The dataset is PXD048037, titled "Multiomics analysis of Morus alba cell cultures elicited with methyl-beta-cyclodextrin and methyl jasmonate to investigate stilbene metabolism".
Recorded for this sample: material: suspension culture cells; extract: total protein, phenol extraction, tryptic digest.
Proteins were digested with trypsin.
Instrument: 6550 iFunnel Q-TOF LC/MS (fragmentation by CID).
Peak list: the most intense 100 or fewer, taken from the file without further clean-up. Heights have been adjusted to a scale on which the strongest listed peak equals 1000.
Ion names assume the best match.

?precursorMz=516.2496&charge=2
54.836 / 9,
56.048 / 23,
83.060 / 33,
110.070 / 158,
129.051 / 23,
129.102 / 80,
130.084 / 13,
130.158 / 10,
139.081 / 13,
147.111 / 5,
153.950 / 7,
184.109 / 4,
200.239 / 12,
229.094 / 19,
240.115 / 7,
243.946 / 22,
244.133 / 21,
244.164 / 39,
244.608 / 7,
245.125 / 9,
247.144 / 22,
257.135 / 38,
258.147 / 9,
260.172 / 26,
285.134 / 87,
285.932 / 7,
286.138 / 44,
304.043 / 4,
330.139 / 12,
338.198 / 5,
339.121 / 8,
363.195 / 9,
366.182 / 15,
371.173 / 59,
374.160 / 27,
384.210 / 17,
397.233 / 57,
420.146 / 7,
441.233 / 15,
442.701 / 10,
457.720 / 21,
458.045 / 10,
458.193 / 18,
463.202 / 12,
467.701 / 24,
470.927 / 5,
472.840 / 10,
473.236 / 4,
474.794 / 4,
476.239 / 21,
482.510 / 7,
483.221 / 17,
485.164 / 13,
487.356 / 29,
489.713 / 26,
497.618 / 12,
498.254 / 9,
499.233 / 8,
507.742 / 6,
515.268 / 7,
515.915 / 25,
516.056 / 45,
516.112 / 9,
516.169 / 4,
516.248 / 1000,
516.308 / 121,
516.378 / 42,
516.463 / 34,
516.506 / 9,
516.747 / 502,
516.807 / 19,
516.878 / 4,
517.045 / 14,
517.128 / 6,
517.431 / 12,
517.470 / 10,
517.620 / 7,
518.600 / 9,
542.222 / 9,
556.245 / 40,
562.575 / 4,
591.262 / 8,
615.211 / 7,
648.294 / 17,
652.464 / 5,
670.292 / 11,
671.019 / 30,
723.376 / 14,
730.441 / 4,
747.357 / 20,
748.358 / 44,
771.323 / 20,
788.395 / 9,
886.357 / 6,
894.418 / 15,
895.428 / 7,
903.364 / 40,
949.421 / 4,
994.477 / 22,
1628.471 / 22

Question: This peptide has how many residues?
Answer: The peptide is 10 residues long.

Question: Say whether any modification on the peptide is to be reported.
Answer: No, none to report.

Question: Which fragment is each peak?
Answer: 110.07 (imm. H) | 129.10 (y(1)-H2O) | 130.08 (y(1)-NH3) | 147.11 (y(1)) | 244.13 (y(2)-NH3) | 257.14 (a(2)) | 285.13 (b(2)) | 330.14 (int(GGTN)) | 366.18 (b(3)-H2O) | 384.21 (b(3)) | 441.23 (b(4)) | 476.24 (y(5)) | 507.74 (p-NH3²⁺) | 516.25 (p²⁺) | 556.25 (b(5)) | 591.26 (y(6)) | 648.29 (y(7)) | 670.29 (b(7)) | 747.36 (y(8)) | 771.32 (b(8)) | 894.42 (y(9)) | 895.43 (y(9) iso1)

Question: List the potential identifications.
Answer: HFVGDGGTNK [99%]